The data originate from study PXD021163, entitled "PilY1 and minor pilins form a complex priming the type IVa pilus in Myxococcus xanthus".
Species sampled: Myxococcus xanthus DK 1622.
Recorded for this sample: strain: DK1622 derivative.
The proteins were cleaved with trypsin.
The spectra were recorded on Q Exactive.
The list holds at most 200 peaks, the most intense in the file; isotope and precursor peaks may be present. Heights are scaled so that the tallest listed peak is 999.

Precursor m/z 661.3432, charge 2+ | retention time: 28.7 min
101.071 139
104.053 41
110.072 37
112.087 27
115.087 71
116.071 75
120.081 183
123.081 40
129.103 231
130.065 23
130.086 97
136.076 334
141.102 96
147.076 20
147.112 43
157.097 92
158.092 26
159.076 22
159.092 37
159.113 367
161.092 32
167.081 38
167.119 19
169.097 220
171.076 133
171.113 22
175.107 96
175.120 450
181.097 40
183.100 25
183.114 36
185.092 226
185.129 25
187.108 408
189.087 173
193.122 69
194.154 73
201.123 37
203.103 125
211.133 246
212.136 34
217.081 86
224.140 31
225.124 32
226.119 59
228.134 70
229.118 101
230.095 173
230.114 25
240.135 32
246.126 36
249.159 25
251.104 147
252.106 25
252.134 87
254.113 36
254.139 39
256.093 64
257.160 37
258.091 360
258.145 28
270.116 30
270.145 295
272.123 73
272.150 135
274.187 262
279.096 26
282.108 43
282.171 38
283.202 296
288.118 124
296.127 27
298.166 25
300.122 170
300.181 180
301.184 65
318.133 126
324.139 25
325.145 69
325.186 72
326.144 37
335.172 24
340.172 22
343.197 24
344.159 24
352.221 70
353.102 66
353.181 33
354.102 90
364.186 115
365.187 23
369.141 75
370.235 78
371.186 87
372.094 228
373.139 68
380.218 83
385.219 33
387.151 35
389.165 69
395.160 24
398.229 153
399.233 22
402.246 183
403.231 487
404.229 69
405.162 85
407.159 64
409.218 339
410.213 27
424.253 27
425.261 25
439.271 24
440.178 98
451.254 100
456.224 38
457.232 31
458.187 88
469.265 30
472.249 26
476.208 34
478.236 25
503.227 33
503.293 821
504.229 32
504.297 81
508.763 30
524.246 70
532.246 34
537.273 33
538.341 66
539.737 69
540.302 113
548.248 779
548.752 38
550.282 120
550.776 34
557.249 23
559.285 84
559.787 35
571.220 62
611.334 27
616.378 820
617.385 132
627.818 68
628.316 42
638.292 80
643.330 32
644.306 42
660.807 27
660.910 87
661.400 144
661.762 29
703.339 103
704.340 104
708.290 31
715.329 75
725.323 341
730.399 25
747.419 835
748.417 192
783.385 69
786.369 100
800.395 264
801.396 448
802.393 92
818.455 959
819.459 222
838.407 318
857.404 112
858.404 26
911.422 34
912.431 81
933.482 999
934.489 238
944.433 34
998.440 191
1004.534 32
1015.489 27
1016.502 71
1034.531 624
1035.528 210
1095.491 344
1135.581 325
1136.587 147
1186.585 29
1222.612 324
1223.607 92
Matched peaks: 933.482 = y8; 818.455 = y7; 747.419 = y6; 503.293 = y4; 616.378 = y5; 1034.531 = y9; 175.120 = y1; 187.108 = b2; 159.113 = a2; 1135.581 = y10; 1222.612 = y11; 270.145 = b3-H2O; 274.187 = y2; 934.489 = y8 iso1; 185.092 = internal TT-H2O; 819.459 = y7 iso1; 169.097 = b2-H2O; 1035.528 = y9 iso1; 748.417 = y6 iso1; 402.246 = y3; 189.087 = internal ST; 1136.587 = y10 iso1; 101.071 = Q immonium; 171.076 = internal ST-H2O; 617.385 = y5 iso1; 203.103 = internal TT; 288.118 = internal TDA; 175.107 = internal TT-CO; 1223.607 = y11 iso1; 217.081 = internal TD; 405.162 = internal STTD; 559.285 = y10-H2O++; 504.297 = y4 iso1; 325.186 = internal LTQ-H2O; 228.134 = internal QV; 389.165 = internal TTDA; 104.053 = M immonium; 257.160 = y2-NH3; 559.787 = y10-H2O++ iso1; 385.219 = y3-NH3; 161.092 = internal ST-CO; 508.763 = y9-H2O++; 112.087 = R-NH3 immonium; 158.092 = y1-NH3; 230.114 = internal TQ; 343.197 = internal LTQ
ID: VSTTDAMLTQVR, probability 0.99
Modified residues: none; Precursor mass error: +0.8 ppm; Intensity explained: 47%; Backbone bonds with an ion: 11 of 11; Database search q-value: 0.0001